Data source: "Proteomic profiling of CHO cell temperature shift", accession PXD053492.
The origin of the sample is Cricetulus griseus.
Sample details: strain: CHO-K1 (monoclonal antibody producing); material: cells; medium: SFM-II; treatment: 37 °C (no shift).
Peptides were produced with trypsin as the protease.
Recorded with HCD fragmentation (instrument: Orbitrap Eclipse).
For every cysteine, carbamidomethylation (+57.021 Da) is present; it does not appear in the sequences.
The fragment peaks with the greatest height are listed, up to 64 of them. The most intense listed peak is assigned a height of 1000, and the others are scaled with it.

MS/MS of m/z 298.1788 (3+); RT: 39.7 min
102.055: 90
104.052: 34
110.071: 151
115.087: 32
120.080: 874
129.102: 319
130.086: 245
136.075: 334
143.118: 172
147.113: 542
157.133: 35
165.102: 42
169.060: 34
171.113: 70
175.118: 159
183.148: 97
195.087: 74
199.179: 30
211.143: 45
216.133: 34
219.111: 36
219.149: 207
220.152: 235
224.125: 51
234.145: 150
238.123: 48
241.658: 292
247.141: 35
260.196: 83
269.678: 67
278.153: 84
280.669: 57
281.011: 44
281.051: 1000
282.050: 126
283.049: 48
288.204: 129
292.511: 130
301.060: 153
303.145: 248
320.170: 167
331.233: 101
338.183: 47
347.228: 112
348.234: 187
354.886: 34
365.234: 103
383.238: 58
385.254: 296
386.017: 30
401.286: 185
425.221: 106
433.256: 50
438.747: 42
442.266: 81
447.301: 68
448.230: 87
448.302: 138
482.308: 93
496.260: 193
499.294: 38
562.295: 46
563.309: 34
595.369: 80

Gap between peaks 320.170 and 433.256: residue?
Peak-to-peak difference 113.086; matches leucine or isoleucine (L/I), residue mass 113.084.

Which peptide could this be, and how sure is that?
YRLEALK, probability 0.99

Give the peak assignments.
147.11 y1+ | 260.20 y2+ | 331.23 y3+ | 365.23 y6++ | 320.17 b2+ | 433.26 b3+ | 562.30 b4+ | 129.10 y1-H2O+ | 130.09 y1-NH3+ | 442.27 y4-H2O+ | 303.15 b2-NH3+ | 102.06 immonium E | 136.08 immonium Y

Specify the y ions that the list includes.
y1, y2, y3 and y6.

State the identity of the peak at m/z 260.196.
The m/z 260.196 peak is y2+, meaning the last 2 residues (LK), charge 1+.

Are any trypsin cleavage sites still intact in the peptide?
missed=1; after R2.

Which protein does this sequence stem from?
Exportin-5 (Xpo5, G3HYU7), residues 29 to 35 (shared; other genes: 1).